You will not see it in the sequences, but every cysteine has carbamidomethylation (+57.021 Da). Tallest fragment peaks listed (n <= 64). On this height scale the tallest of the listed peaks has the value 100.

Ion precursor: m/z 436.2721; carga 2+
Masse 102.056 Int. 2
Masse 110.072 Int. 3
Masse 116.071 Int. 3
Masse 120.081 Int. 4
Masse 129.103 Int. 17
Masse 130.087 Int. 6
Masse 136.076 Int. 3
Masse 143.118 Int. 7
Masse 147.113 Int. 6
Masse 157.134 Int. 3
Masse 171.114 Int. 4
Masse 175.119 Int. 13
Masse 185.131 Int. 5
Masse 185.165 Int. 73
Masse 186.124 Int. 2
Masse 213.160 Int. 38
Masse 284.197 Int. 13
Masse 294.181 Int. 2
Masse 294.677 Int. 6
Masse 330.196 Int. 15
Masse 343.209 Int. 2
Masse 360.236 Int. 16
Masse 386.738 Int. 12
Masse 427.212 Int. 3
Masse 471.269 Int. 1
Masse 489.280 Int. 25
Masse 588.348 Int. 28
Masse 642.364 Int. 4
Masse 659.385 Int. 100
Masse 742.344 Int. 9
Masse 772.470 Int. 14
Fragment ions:
175.12,y1
360.24,y3
489.28,y4
588.35,y5
294.68,y5 2+
659.39,y6
330.20,y6 2+
772.47,y7
386.74,y7 2+
213.16,b2
284.20,b3
343.21,y3-NH3
471.27,y4-H2O
642.36,y6-NH3
185.17,a2
143.12,int AV-CO
157.13,int LA-CO
171.11,int AV
185.13,int LA
186.12,int GK
102.06,imm E
Candidate peptides: {"VLAVEGKR": "firm"}
Modifications: none | Elemental formula: C38H70N12O11 | Calculated mass: 870.5287 Da | Precursor mass error: +1.1 ppm | Intensity explained: 87% | Backbone bonds with an ion: 6 of 7 | Order not fixed by the main ion series: G6-K7

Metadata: Enzyme: trypsin. The instrument was Q Exactive Plus.